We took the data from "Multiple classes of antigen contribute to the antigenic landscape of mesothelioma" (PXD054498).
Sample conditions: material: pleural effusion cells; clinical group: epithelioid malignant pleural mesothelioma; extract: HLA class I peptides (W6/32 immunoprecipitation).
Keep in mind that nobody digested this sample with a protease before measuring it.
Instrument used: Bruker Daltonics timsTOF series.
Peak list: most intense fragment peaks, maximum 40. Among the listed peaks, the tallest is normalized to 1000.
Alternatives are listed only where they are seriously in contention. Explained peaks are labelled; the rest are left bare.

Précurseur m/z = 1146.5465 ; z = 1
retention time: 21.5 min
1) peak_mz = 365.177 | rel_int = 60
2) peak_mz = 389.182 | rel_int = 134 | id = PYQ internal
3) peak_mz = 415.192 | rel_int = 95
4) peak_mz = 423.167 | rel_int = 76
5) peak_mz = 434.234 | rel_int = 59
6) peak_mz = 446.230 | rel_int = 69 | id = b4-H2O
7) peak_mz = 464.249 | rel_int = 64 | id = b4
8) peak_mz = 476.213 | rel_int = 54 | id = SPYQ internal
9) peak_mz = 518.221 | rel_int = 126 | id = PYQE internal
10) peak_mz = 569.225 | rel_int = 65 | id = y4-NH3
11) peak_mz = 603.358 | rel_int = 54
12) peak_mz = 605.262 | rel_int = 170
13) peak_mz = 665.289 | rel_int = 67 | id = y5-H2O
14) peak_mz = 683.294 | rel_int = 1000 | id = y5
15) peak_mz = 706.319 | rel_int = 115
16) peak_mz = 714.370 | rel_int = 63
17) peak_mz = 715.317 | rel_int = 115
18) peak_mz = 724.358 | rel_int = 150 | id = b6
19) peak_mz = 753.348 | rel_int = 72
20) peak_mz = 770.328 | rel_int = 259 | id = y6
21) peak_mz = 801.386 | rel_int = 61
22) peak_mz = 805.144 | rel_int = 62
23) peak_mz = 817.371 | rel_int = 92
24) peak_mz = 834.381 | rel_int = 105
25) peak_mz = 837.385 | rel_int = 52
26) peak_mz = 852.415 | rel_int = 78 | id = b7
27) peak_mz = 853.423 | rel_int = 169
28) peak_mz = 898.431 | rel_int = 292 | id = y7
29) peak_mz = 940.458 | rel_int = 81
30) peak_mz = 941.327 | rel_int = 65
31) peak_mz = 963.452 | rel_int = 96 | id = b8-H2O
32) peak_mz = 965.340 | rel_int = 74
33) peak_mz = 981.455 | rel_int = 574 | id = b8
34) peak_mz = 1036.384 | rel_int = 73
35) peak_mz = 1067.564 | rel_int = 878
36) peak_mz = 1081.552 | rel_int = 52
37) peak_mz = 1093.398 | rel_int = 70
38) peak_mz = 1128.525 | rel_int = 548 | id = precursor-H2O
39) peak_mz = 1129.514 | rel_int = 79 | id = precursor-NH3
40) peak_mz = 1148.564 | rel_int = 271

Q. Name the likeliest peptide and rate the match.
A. FTKSPYQEF
Probability correct: 99%

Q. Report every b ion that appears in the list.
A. b4, b6, b7 and b8.

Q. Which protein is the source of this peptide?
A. Small ribosomal subunit protein uS5 (RPS2, P15880), residues 261 to 269.

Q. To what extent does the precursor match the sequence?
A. The deviation from the calculated m/z of 1146.5466 is -0.1 ppm.

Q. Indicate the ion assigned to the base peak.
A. The ion y5 accounts for m/z 683.294: the last 5 residues (PYQEF), charge 1+.